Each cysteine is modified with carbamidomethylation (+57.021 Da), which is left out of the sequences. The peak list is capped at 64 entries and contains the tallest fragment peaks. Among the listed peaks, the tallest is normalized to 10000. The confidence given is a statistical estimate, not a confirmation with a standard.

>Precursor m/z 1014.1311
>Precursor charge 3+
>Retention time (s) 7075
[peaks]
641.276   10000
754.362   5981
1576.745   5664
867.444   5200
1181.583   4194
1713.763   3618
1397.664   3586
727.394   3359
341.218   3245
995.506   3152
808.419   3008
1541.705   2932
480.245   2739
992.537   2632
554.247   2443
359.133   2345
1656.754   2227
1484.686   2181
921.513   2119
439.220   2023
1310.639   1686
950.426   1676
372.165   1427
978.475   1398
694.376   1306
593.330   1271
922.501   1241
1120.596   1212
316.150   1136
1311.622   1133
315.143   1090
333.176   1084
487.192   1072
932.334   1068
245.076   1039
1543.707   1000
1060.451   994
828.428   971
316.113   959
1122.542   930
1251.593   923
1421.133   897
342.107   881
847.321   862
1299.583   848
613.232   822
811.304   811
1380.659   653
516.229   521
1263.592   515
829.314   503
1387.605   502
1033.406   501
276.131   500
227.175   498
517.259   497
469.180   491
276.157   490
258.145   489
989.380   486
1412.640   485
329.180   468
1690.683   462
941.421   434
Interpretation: SIDEASVALHDCNYDTEQAINTLFEGK (0.90)
Modifications: only the fixed ones
Chemical formula: C129H198N34O49S
Calculated mass: 3039.3768 Da
Mass error: -1.7 ppm
Bond coverage: 11 of 26
Protein match: UBA domain-containing protein (NEMVEDRAFT_v1g219608, A7SYP6)
Position in protein: 51-77
Organism: Nematostella vectensis
Measured neutral mass: 3039.371 Da
Order taken from the database: S1-D3, E4-A5, S6-D15, T16-E17, E25-K27
Peak labels:
ion	m/z
b3	316.150
y3	333.176
y4	480.245
b5	516.229
y5	593.330
y6	694.376
y7	808.419
y8	921.513
y9	992.537
b19²⁺	1060.451
y10	1120.596
b15	1690.683
Likely co-fragmented peptide: GAWGDGSSEWQLLSDYEK/2 at m/z 1014.46, with y2 276.157, b3 315.143, b4 372.165, y3 439.220, b5 487.192, y4 554.247, y5 641.276, y6 754.362, b9 847.321, y7 867.444, y8 995.506, b10 1033.406, y9 1181.583, y11 1397.664, y12 1484.686, y13 1541.705, y15 1713.763

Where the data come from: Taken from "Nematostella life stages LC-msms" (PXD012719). Derived from Nematostella vectensis. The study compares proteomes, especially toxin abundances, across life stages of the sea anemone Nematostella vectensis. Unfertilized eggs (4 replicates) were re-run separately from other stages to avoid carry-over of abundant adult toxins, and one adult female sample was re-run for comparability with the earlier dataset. The proteins underwent trypsin digestion. Fragmentation: HCD; instrument: Q Exactive.